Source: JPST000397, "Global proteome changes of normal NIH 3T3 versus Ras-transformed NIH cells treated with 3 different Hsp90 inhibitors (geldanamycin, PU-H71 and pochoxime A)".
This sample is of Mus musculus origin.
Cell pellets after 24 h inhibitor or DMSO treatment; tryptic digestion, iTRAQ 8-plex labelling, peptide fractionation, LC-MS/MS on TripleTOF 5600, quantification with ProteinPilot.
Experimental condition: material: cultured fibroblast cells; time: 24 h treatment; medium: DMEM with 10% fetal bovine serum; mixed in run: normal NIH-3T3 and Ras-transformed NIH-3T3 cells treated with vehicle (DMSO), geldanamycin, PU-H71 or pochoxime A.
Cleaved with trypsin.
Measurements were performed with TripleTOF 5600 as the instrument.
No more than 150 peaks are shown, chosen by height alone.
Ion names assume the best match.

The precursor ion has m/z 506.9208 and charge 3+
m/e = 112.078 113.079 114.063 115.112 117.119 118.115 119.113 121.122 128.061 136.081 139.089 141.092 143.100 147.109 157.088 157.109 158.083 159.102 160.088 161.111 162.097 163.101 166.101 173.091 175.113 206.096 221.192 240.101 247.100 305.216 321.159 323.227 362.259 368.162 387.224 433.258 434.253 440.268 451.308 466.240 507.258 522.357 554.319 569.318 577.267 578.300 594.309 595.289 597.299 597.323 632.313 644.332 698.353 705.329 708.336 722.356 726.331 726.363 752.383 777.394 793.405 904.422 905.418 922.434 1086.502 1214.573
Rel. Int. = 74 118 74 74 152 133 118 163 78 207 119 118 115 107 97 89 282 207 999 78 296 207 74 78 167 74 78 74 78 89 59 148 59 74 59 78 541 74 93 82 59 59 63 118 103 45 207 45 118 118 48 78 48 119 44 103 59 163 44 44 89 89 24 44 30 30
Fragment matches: 466.240 y3 +QYR, 594.309 y4 +Q, 722.356 y5 +Q, 793.405 y6 +A, 922.434 y7 +E, 434.253 b1 +[+304.2054]-E, 597.323 b2 +Y, 726.363 b3 +E, 157.109 y1-H2O, 321.159 y2-NH3, 577.267 y4-NH3, 705.329 y5-NH3, 904.422 y7-H2O, 569.318 a2, 698.353 a3, 115.112 tag reporter, 117.119 tag reporter, 118.115 tag reporter, 119.113 tag reporter, 121.122 tag reporter, 905.418 y7-H2O isotope
Sequence: [+304.2054]-EYEAQQQYR
Estimated confidence: near certain, 99%
Matched intensity: 33% | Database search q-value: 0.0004 | Source protein: ATP-binding cassette sub-family F member 3 (Abcf3, Q8K268) | Protein positions: 426-434 | Taxon: Mus musculus | Order taken from the database: Q7-R9